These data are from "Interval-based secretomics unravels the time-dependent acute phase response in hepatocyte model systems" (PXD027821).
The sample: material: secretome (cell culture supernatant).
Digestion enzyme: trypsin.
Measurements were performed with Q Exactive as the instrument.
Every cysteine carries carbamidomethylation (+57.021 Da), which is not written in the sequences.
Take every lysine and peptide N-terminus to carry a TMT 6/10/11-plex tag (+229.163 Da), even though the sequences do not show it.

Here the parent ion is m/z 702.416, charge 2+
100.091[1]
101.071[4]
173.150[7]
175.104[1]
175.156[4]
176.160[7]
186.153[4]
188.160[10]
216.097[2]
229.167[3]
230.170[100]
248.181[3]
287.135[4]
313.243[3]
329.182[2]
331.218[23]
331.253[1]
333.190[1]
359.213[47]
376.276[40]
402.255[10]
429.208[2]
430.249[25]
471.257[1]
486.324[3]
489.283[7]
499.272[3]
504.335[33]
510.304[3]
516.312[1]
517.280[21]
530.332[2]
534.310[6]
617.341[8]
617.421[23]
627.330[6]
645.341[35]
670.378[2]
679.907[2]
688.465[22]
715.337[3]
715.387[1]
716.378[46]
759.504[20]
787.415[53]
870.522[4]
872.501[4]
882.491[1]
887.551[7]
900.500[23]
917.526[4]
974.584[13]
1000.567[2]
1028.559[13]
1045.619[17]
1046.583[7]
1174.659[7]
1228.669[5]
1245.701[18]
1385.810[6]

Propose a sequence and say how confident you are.
EASQAALQK
Match probability: 99%
Other candidates: none found

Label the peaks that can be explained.
tag ion = 230.17; b6 = 787.42; b1 = 359.21; b5 = 716.38; y1 = 376.28; b4 = 645.34; y2 = 504.34; b2 = 430.25; a1 = 331.22; b7 = 900.50; y3 = 617.42; b3 = 517.28; y8 = 1045.62; y7 = 974.58; b8 = 1028.56; a2 = 402.26; a3 = 489.28; y6 = 887.55; b4-H2O = 627.33; y6-NH3 = 870.52; immonium Q = 101.07; int(ASQ) = 287.14; a7 = 872.50; b3-H2O = 499.27; y2-H2O = 486.32; int(SQ) = 216.10; a8 = 1000.57; b7-H2O = 882.49

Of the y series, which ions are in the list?
y1, y2, y3, y6, y7 and y8.